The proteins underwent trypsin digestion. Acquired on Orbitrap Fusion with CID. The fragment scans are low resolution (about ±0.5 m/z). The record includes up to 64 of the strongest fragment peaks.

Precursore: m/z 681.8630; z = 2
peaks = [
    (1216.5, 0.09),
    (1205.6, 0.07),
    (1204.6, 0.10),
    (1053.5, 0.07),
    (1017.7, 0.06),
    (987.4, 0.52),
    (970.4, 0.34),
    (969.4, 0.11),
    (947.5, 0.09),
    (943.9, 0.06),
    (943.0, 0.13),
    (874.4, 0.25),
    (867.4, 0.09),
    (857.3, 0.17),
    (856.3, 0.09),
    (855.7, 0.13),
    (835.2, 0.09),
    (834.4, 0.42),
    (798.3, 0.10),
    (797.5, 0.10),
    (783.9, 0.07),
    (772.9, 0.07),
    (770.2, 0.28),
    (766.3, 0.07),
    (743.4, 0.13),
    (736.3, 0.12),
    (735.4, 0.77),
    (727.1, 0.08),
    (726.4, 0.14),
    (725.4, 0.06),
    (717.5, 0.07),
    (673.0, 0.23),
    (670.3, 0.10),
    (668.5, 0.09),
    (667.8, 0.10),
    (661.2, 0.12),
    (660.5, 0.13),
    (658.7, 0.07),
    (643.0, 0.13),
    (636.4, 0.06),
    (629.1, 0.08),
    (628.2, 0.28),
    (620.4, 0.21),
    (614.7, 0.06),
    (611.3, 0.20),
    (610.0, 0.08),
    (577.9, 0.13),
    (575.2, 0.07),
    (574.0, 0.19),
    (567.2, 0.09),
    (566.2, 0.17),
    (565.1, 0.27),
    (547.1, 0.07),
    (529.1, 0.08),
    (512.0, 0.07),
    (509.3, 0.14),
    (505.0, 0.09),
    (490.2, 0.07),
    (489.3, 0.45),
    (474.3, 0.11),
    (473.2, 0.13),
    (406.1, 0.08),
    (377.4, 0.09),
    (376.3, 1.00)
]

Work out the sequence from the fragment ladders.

The precursor ion (m/z 681.8630, charge 2+) has a neutral mass of 1361.711 Da.

y series (read from the C-terminus; start 19.018, water plus a proton):
y1 376.3: +357.3 = K(+229.16)
y2 489.3: +113.0 = L/I
y3 620.4: +131.1 = M
y4 735.4: +115.0 = D
y5 834.4: +99.0 = V
y6 947.5: +113.1 = L/I
From the last y ion up to MH+: 415.2 = a gap, left open

The b series is read from the N-terminus and starts from a proton (1.007):
b ion 529.1: +528.1 = a gap, left open
b ion 628.2: +99.1 = V
b ion 743.4: +115.2 = D
b ion 874.4: +131.0 = M
b ion 987.4: +113.0 = L/I
Difference between MH+ less water and the last b ion: 357.3 = K(+229.16)

Reading, N- to C-terminus: <415.2>LVDMLK(tmt) (unresolved stretches are given as masses). L is written for L/I.

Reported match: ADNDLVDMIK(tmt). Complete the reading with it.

The gap of 415.2 is ADND, calculated 415.134.
The whole peptide comes to 1361.706 Da, against 1361.711 measured.

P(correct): 99%
Marked peaks: 376.3 -> y1 | 377.4 -> y1 M+1 | 489.3 -> y2 | 490.2 -> y2 M+1 | 512.0 -> b5-NH3 | 529.1 -> b5 | 611.3 -> b6-NH3 | 620.4 -> y3 | 628.2 -> b6 | 629.1 -> b6 M+1 | 673.0 -> precursor-H2O++ | 717.5 -> y4-H2O | 725.4 -> b7-H2O | 735.4 -> y4 | 736.3 -> y4 M+1 | 743.4 -> b7 | 834.4 -> y5 | 856.3 -> b8-H2O | 857.3 -> b8-NH3 | 874.4 -> b8 | 947.5 -> y6 | 969.4 -> b9-H2O | 970.4 -> b9-NH3 | 987.4 -> b9